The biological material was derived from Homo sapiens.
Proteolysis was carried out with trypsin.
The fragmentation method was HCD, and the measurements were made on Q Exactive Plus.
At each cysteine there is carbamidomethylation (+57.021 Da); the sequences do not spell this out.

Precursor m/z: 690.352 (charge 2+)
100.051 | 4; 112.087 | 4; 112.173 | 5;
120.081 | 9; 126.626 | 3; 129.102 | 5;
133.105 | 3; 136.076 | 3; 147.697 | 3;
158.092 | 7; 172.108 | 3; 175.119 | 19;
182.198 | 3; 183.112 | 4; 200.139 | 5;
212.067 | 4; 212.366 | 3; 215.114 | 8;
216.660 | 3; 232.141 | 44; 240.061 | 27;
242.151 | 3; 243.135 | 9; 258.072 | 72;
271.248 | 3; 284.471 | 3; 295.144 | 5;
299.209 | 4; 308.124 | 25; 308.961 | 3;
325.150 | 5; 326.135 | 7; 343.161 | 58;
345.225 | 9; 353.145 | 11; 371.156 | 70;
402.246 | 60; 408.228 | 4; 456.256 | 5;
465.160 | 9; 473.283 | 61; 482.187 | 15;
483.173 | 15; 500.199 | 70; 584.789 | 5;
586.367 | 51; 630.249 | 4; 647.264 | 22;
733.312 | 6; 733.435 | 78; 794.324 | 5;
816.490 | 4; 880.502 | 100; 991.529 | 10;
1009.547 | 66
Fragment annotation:
| m/z | ion |
|---|---|
| 880.502 | y8 |
| 733.435 | y7 |
| 258.072 | b2 |
| 500.199 | b4 |
| 371.156 | b3 |
| 1009.547 | y9 |
| 473.283 | y5 |
| 402.246 | y4 |
| 343.161 | a3 |
| 586.367 | y6 |
| 232.141 | y2 |
| 240.061 | b2-H2O |
| 647.264 | b5 |
| 175.119 | y1 |
| 483.173 | b4-NH3 |
| 482.187 | b4-H2O |
| 353.145 | b3-H2O |
| 991.529 | y9-H2O |
| 243.135 | int LE |
| 345.225 | y3 |
| 120.081 | imm. F |
| 215.114 | y2-NH3 |
| 158.092 | y1-NH3 |
| 295.144 | int FF |
| 456.256 | y5-NH3 |
| 112.087 | imm. R-NH3 |
| 408.228 | int FFL |
| 242.151 | int LAG |
Suggested sequence: (+27.99)-DNLEFFLAGIGR
Confidence in the match: 0.85
Modifications: formylation on the N-terminus | Elemental formula: C63H94N16O19 | Calculated mass: 1378.6881 Da | Explained intensity: 87% | Bonds covered: 10 of 11 | Residues whose order the peaks leave open: D1-N2